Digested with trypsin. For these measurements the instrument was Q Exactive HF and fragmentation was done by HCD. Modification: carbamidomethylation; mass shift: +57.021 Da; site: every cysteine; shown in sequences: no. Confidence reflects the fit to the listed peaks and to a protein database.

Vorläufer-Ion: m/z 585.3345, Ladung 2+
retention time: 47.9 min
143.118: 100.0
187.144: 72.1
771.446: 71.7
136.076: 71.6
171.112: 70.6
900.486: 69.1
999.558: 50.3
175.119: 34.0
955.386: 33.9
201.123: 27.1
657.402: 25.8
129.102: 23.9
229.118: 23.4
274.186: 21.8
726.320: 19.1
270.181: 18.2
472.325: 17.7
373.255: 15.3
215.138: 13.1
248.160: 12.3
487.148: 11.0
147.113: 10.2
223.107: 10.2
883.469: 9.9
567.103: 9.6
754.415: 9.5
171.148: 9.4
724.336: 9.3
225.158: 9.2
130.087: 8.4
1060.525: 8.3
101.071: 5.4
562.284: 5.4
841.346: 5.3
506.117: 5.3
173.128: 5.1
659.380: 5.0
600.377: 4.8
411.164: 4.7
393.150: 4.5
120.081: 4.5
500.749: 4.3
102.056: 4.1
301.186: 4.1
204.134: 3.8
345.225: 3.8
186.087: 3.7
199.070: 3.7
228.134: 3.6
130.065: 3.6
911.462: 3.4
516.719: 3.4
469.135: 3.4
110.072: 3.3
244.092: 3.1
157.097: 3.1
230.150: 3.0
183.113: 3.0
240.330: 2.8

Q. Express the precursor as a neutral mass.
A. 1168.654 Da, found by subtracting 1.00728 from the m/z and multiplying the difference by 2.

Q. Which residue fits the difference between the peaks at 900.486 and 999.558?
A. The gap amounts to 99.072; the matching residue is valine (V) at residue mass 99.068.

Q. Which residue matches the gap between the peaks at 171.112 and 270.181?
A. Subtraction gives 99.069, which matches the residue mass of valine (V) (99.068).

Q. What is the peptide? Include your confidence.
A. AVVENGQVVVR - 99%

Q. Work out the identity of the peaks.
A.
143.118  a2
771.446  y7
171.112  b2
900.486  y8
999.558  y9
175.119  y1
201.123  internal VE-CO
657.402  y6
229.118  internal VE
274.186  y2
270.181  b3
472.325  y4
373.255  y3
883.469  y8-NH3
754.415  y7-NH3
101.071  imm(Q)
600.377  y5
102.056  imm(E)
186.087  internal GQ
228.134  internal QV
244.092  internal EN